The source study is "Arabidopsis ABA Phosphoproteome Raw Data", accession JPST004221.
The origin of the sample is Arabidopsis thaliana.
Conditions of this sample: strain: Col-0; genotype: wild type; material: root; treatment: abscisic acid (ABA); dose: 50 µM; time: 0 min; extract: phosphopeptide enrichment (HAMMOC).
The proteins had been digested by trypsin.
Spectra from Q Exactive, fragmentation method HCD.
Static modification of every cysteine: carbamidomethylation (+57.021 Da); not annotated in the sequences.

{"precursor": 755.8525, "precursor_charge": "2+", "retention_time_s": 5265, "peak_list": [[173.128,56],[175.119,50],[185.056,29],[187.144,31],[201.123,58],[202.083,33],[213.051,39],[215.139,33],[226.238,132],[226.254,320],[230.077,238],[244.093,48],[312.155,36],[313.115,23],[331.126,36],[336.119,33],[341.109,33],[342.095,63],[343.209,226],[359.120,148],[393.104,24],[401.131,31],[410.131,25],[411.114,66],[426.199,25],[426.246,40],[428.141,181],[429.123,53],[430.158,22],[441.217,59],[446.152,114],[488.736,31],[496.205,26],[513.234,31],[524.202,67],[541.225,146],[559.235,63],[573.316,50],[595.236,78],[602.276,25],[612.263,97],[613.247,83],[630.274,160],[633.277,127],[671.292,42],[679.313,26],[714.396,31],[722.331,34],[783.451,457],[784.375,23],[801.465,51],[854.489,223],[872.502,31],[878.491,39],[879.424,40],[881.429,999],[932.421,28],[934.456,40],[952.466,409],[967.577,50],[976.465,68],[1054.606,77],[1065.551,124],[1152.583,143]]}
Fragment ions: 173.13 (int. SL-CO); 175.12 (y1); 201.12 (int. SL); 202.08 (a2); 213.05 (b2-NH3); 230.08 (b2); 244.09 (int. NE); 331.13 (a3); 341.11 (b3-H2O); 342.10 (b3-NH3); 343.21 (y3); 359.12 (b3); 426.25 (y4-H3PO4); 428.14 (b4-H2O); 429.12 (b4-NH3); 441.22 (y7(2+)); 446.15 (b4); 541.23 (b5-H2O); 559.24 (b5); 573.32 (y5-H3PO4); 602.28 (a6); 612.26 (b6-H2O); 613.25 (b6-NH3); 630.27 (b6); 671.29 (y5); 783.45 (y7-H3PO4); 784.38 (y6); 854.49 (y8-H3PO4); 881.43 (y7); 934.46 (y8-H2O); 952.47 (y8); 967.58 (y9-H3PO4); 1054.61 (y10-H3PO4); 1065.55 (y9); 1152.58 (y10)
Ranking: {"DNESLAPIFT(ph)PAR": "very strong, 99%"}
Mods: phosphorylation on T10 | Elemental formula: C63H100N17O24P | Calculated mass: 1509.6865 Da | Mass error: +2.6 ppm | Matched intensity: 75% | Bond coverage: 9 of 12 | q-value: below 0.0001